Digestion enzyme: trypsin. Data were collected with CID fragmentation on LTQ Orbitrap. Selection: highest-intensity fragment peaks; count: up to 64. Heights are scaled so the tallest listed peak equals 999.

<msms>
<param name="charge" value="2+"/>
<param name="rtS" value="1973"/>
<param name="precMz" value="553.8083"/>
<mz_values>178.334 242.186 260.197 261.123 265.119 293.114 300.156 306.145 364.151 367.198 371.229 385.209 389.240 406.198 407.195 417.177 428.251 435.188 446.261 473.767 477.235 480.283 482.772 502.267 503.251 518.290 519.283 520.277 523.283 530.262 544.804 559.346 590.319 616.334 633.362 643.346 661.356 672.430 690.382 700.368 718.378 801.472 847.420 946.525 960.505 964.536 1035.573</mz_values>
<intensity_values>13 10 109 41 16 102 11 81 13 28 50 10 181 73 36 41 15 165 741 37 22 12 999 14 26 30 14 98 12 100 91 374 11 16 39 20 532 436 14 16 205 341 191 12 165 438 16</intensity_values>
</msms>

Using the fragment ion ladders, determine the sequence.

Taking the precursor at m/z 553.8083 with its charge of 2+, we get a neutral mass of 1105.602 Da.

y fragments, read from the C-terminus, starting with one water and one proton (19.018):
y2 260.197: +241.179 = possibly K + L/I
y3 389.240: +129.043 = E
y4 446.261: +57.021 = G
y5 559.346: +113.085 = L/I
y6 672.430: +113.084 = L/I
y7 801.472: +129.042 = E
y8 964.536: +163.064 = Y
y9 1035.573: +71.037 = A
The gap from the last y ion to the whole peptide (MH+) is 71.04, which corresponds to A

From a start of one proton (1.007), the b ions read from the N-terminal end:
b(n) 306.145: +305.138 = unidentified residues
b(n) 435.188: +129.043 = E
b(n) 661.356: +226.168 = tentatively L/I + L/I
b(n) 718.378: +57.022 = G
b(n) 847.420: +129.042 = E
b(n) 960.505: +113.085 = L/I
Whole peptide (MH+, less water) minus the last b ion: 128.09 = K

matched_peptide = AAYELIGELK; calculated_mass = 1105.602 Da. The masses do not tell L from I, so that choice is not read from the ladders.

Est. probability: 99%
Peak labels: y2 260.20 | y3 389.24 | y4 446.26 | y5 559.35 | y6 672.43 | y7 801.47 | y8 964.54 | y8²⁺ 482.77 | y9 1035.57 | y9²⁺ 518.29 | b3 306.15 | b4 435.19 | b6 661.36 | b7 718.38 | b8 847.42 | b9 960.51 | y2-H2O 242.19 | y3-H2O 371.23 | y4-H2O 428.25 | y8-H2O 946.53 | y8-H2O²⁺ 473.77 | b4-H2O 417.18 | b5-H2O 530.26 | b6-H2O 643.35 | b7-H2O 700.37 | a4 407.20 | a6 633.36 | a7 690.38 | precursor-H2O²⁺ 544.80 | YE-CO internal 265.12 | YE internal 293.11 | IGE internal 300.16 | AYE internal 364.15 | YEL internal 406.20 | AYEL internal 477.24 | YELI internal 519.28